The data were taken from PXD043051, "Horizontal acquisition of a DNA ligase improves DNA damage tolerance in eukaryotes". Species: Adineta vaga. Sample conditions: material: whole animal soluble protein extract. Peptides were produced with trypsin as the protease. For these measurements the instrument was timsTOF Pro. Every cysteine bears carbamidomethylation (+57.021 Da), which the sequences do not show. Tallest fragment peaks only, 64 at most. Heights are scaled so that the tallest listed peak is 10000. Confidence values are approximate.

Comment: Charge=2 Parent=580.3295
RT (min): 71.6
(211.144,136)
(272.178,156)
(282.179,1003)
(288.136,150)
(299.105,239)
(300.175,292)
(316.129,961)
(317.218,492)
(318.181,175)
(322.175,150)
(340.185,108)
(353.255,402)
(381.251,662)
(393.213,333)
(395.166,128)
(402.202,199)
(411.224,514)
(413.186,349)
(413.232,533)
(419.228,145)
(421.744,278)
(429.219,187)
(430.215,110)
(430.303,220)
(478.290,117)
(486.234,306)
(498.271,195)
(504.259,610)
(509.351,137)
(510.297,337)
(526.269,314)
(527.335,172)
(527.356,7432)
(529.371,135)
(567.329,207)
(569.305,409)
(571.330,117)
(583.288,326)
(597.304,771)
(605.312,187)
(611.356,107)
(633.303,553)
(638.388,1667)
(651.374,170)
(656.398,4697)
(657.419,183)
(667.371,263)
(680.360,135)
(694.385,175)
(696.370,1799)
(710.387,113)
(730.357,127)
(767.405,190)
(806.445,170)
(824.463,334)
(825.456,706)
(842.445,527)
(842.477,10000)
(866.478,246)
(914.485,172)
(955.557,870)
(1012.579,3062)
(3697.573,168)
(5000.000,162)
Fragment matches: 317.218 [y3] | 430.303 [y4] | 527.356 [y5] | 656.398 [y6] | 842.477 [y7] | 421.744 [y7 2+] | 955.557 [y8] | 478.290 [y8 2+] | 1012.579 [y9] | 318.181 [b3] | 504.259 [b4] | 633.303 [b5] | 730.357 [b6] | 914.485 [b8] | 638.388 [y6-H2O] | 824.463 [y7-H2O] | 825.456 [y7-NH3] | 413.232 [y7-NH3 2+] | 300.175 [b3-H2O] | 605.312 [a5] | 571.330 [prec-H2O 2+] | 211.144 [int(PI)] | 282.179 [int(PIA)] | 288.136 [int(WE-CO)] | 316.129 [int(WE)] | 322.175 [int(EPI-H2O)] | 340.185 [int(EPI)] | 381.251 [int(PIAV)] | 411.224 [int(EPIA)] | 486.234 [int(GIWE)] | 526.269 [int(IWEP)]
Peptide matches: {"FGIWEPIAVK": "99%"}
PTMs: none; Formula: C58H86N12O13; Monoisotopic mass: 1158.6437 Da; Mass error: +0.6 ppm; Explained intensity: 80%; Cleavages seen: 8 of 9; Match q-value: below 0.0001; Residues the ladder does not order: V9-K10